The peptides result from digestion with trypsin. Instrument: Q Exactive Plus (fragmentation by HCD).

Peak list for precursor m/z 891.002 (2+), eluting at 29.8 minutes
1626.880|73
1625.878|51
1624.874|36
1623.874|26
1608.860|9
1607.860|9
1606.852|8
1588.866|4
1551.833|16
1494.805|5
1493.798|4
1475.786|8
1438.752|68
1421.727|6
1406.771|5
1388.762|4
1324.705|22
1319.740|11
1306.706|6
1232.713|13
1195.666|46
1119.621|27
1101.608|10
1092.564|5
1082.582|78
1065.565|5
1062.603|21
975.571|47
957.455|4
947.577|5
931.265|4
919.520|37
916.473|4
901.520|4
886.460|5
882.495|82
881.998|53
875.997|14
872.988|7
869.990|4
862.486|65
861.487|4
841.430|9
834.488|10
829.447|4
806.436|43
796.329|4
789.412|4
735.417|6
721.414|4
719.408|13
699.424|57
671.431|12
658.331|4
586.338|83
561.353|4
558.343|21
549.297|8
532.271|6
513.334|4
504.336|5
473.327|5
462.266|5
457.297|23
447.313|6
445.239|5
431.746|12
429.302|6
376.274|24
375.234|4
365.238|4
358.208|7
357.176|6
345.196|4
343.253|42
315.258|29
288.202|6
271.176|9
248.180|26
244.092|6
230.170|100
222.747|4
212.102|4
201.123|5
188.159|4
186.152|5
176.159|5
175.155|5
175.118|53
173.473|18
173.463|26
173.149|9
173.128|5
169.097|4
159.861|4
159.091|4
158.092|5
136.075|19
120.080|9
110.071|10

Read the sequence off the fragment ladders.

Precursor neutral mass is 1779.989 Da (m/z 891.002, charge state 2+).

y series, C-terminal end first, starting from the mass of water plus a proton (19.018):
y1 175.118: +156.100 = R
y2 288.202: +113.084 = L/I
y3 375.234: +87.032 = S
y4 462.266: +87.032 = S
y5 549.297: +87.031 = S
y7 719.408: +170.111 = a gap (could be A + V, or G + L/I, in either order)
y8 806.436: +87.028 = S
y9 919.520: +113.084 = L/I
y10 1082.582: +163.062 = Y
y11 1195.666: +113.084 = L/I
y12 1324.705: +129.039 = E
y13 1438.752: +114.047 = N
Last y ion to whole peptide (MH+): 342.24 = L/I with the terminal +229.16

b ladder from the N-terminus, baseline proton = 1.007:
b1 343.253: +342.246 = L/I with the terminal +229.16
b2 457.297: +114.044 = N
b3 586.338: +129.041 = E
b4 699.424: +113.086 = L/I
b5 862.486: +163.062 = Y
b6 975.571: +113.085 = L/I
b7 1062.603: +87.032 = S
b8 1119.621: +57.018 = G
b9 1232.713: +113.092 = L/I
b10 1319.740: +87.027 = S
b11 1406.771: +87.031 = S
b12 1493.798: +87.027 = S
From the final b ion to the full peptide (MH+, water subtracted): 269.19 = a gap (could be L/I + R, in either order)

Peptide: (+229.16)-LNEIYISGLSSSIR | calculated mass: 1779.993 Da. The masses do not tell L from I, so that choice is not read from the ladders.

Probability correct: 99%
Fragment assignments: tag ion (230.170); b3+ (586.338); prec-NH3++ (882.495); y10+ (1082.582); y13+ (1438.752); b5+ (862.486); b4+ (699.424); y1+ (175.118); prec-H2O++ (881.998); b6+ (975.571); y11+ (1195.666); y8+ (806.436); b1+ (343.253); y9+ (919.520); a1+ (315.258); b8+ (1119.621); b2+ (457.297); y12+ (1324.705); a3+ (558.343); b7+ (1062.603); imm Y (136.075); y7+ (719.408); b9+ (1232.713); a4+ (671.431); b10+ (1319.740); b8-H2O+ (1101.608); a5+ (834.488); y2-NH3+ (271.176); y5+ (549.297); b12-H2O+ (1475.786); y3-NH3+ (358.208); int(NE) (244.092); y5-NH3+ (532.271); a2+ (429.302); y2+ (288.202); int(NEI) (357.176); y12-H2O+ (1306.706); y13-NH3+ (1421.727); y4-NH3+ (445.239); b11+ (1406.771); y10-NH3+ (1065.565); int(IS-CO) (173.128); int(IS) (201.123); a6+ (947.577); y4+ (462.266); b12+ isotope (1494.805); y1-NH3+ (158.092); b12+ (1493.798); b11-H2O+ (1388.762); y3+ (375.234); b13-H2O+ (1588.866); y8-NH3+ (789.412)